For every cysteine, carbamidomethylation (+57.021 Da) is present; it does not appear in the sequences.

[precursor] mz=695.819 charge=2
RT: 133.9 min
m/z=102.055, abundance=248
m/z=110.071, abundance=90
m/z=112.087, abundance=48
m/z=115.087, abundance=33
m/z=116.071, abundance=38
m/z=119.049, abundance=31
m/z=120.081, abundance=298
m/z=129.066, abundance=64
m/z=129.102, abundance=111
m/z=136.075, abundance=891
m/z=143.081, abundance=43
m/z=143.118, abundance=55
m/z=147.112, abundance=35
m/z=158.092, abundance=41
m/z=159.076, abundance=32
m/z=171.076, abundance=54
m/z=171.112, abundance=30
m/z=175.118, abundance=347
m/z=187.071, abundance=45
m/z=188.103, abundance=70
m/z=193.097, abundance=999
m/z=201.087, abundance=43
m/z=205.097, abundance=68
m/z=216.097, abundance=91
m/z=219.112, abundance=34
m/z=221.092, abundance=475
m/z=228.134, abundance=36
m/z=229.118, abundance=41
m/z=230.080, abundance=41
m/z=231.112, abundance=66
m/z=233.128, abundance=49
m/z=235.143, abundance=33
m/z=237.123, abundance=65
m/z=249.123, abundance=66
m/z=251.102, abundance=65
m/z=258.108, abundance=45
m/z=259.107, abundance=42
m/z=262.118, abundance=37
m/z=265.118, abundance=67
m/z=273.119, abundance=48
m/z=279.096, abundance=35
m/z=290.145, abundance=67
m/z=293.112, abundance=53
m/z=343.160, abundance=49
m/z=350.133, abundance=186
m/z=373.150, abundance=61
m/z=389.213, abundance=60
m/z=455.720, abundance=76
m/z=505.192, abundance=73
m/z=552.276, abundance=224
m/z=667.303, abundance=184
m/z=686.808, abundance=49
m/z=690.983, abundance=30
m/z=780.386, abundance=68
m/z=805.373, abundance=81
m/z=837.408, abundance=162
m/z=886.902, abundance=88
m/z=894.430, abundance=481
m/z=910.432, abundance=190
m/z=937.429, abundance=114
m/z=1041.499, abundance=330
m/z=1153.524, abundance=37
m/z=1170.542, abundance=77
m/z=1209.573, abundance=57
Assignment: GYEFGGLDYVDR
Estimated probability: 0.99
Modified residues: none
Molecular formula: C63H87N15O21
Neutral mass: 1389.623 Da
Matched peaks:
m/z=102.055, abundance=248, ion=immonium E
m/z=110.071, abundance=90, ion=n/a
m/z=112.087, abundance=48, ion=immonium R-NH3
m/z=115.087, abundance=33, ion=n/a
m/z=116.071, abundance=38, ion=n/a
m/z=119.049, abundance=31, ion=n/a
m/z=120.081, abundance=298, ion=immonium F
m/z=129.066, abundance=64, ion=n/a
m/z=129.102, abundance=111, ion=n/a
m/z=136.075, abundance=891, ion=immonium Y
m/z=143.081, abundance=43, ion=n/a
m/z=143.118, abundance=55, ion=int. GL-CO
m/z=147.112, abundance=35, ion=n/a
m/z=158.092, abundance=41, ion=y1-NH3
m/z=159.076, abundance=32, ion=n/a
m/z=171.076, abundance=54, ion=n/a
m/z=171.112, abundance=30, ion=int. GL
m/z=175.118, abundance=347, ion=y1
m/z=187.071, abundance=45, ion=n/a
m/z=188.103, abundance=70, ion=n/a
m/z=193.097, abundance=999, ion=a2
m/z=201.087, abundance=43, ion=n/a
m/z=205.097, abundance=68, ion=int. FG
m/z=216.097, abundance=91, ion=n/a
m/z=219.112, abundance=34, ion=n/a
m/z=221.092, abundance=475, ion=b2
m/z=228.134, abundance=36, ion=int. GGL
m/z=229.118, abundance=41, ion=int. LD
m/z=230.080, abundance=41, ion=n/a
m/z=231.112, abundance=66, ion=n/a
m/z=233.128, abundance=49, ion=n/a
m/z=235.143, abundance=33, ion=n/a
m/z=237.123, abundance=65, ion=n/a
m/z=249.123, abundance=66, ion=n/a
m/z=251.102, abundance=65, ion=int. DY-CO
m/z=258.108, abundance=45, ion=n/a
m/z=259.107, abundance=42, ion=n/a
m/z=262.118, abundance=37, ion=int. FGG
m/z=265.118, abundance=67, ion=int. YE-CO
m/z=273.119, abundance=48, ion=y2-NH3
m/z=279.096, abundance=35, ion=int. DY
m/z=290.145, abundance=67, ion=y2
m/z=293.112, abundance=53, ion=int. YE
m/z=343.160, abundance=49, ion=int. GGLD
m/z=350.133, abundance=186, ion=b3
m/z=373.150, abundance=61, ion=n/a
m/z=389.213, abundance=60, ion=y3
m/z=455.720, abundance=76, ion=n/a
m/z=505.192, abundance=73, ion=n/a
m/z=552.276, abundance=224, ion=y4
m/z=667.303, abundance=184, ion=y5
m/z=686.808, abundance=49, ion=precursor-H2O 2+
m/z=690.983, abundance=30, ion=n/a
m/z=780.386, abundance=68, ion=y6
m/z=805.373, abundance=81, ion=n/a
m/z=837.408, abundance=162, ion=y7
m/z=886.902, abundance=88, ion=n/a
m/z=894.430, abundance=481, ion=y8
m/z=910.432, abundance=190, ion=n/a
m/z=937.429, abundance=114, ion=n/a
m/z=1041.499, abundance=330, ion=y9
m/z=1153.524, abundance=37, ion=n/a
m/z=1170.542, abundance=77, ion=y10
m/z=1209.573, abundance=57, ion=n/a

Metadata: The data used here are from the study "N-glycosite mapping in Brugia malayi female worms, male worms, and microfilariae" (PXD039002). Material from Brugia malayi was analysed. Sample conditions: material: whole worms; time: adult male; treatment: PNGase F deglycosylation in 18O water; extract: total tryptic peptides (no enrichment). Digestion was done with trypsin. Source instrument: Q Exactive.